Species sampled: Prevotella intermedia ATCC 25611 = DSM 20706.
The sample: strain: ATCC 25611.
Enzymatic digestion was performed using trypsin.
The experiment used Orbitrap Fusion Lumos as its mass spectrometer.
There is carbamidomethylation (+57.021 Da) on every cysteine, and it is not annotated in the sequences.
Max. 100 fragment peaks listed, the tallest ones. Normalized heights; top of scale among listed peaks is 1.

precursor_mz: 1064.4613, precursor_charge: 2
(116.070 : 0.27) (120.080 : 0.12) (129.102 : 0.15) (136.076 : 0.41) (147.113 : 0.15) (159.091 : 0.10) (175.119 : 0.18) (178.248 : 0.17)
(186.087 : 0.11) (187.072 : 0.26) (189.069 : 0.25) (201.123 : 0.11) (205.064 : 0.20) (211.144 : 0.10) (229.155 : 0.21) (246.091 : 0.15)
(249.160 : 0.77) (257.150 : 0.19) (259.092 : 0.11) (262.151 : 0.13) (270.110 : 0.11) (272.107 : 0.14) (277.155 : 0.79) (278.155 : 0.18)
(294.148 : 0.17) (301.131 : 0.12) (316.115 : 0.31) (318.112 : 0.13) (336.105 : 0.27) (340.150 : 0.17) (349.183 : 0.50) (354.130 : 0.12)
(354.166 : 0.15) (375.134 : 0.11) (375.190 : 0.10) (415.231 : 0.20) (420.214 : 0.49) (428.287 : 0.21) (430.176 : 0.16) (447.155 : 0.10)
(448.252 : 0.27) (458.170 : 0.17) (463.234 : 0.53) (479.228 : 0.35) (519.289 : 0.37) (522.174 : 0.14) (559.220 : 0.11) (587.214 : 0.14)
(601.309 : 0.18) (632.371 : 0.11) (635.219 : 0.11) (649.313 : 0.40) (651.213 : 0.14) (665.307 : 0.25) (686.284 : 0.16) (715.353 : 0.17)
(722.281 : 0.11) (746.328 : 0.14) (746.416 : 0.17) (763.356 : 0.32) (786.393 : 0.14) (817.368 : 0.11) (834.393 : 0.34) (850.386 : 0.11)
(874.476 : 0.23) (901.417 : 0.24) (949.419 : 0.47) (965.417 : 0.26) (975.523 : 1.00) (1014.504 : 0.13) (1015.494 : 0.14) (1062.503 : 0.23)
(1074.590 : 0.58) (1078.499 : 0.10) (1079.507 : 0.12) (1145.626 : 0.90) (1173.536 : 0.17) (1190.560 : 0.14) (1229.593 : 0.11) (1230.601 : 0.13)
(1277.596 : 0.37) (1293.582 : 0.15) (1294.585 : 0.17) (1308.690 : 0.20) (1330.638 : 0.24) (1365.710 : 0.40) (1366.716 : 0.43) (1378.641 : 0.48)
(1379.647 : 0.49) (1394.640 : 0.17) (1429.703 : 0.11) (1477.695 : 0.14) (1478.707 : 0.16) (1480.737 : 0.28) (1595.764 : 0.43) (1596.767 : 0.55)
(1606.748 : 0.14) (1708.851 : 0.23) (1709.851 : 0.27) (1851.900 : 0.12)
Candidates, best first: {"MGM(+15.99)GEEVTSQIDANWGQMK": 0.60, "M(+15.99)GMGEEVTSQIDANWGQMK": 0.35}
Same sequence; the site is what is uncertain.
Neutral mass: 2126.908 Da
Peaks accounted for under the best match: y4 463.234 | y12 13C 1379.647 | y12 1378.641 | y8 949.419 | y5 649.313 | y11 1277.596 | y7 834.393 | y6 763.356 | int. GEE 316.115 | b3 336.105 | b2 189.069 | y9 1062.503 | y2 278.155 | b5-CH4SO 458.170 | y10-NH3 1173.536 | b7-CH4SO 686.284 | y1-H2O 129.102 | y1 147.113 | y14 1606.748 | b6-CH4SO 587.214 | y10 1190.560 | b6 651.213 | b3-CH4SO 272.107 | y6-NH3 746.328 | b5 522.174 | y7-NH3 817.368 | imm(W) 159.091